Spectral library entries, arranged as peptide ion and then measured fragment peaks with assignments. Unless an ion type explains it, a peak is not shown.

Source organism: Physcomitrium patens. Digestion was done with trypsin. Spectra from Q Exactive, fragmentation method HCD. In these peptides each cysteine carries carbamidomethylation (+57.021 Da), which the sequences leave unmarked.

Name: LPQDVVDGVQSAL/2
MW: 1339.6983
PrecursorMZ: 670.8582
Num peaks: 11
101.071 65 immonium Q
132.102 81 y1
203.139 63 y2
341.144 62 int(PQD)
440.215 51 int(PQDV)
553.300 36 b5
652.358 37 b6
654.309 35 int(PQDVVD)
767.389 42 b7
824.416 100 b8
923.490 58 b9
ID confidence: very strong, 99%

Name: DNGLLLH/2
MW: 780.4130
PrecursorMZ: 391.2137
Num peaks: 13
110.072 26 immonium H
156.077 100 y1
171.112 4 int(GL)
212.067 6 b2-18
213.051 11 b2-17
230.076 13 b2
251.151 6 y2-18
269.161 18 y2
270.072 4 b3-17
284.197 9 int(GLL)
287.098 7 b3
382.244 17 y3
552.350 12 y5
ID confidence: very strong, 98%

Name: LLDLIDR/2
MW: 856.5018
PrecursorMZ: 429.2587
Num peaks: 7
175.119 36 y1
199.181 100 a2
227.175 12 b2
342.203 14 b3
516.316 38 y4
631.339 84 y5
744.422 33 y6
ID confidence: strong, 95%

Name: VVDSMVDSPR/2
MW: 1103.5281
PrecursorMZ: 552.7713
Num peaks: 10
104.053 13 immonium M
171.149 100 a2
199.144 35 b2
287.150 15 y5^2
314.168 22 b3
359.202 31 y3
474.227 16 y4
573.298 24 y5
791.364 38 y7
906.400 99 y8
ID confidence: very strong, 99%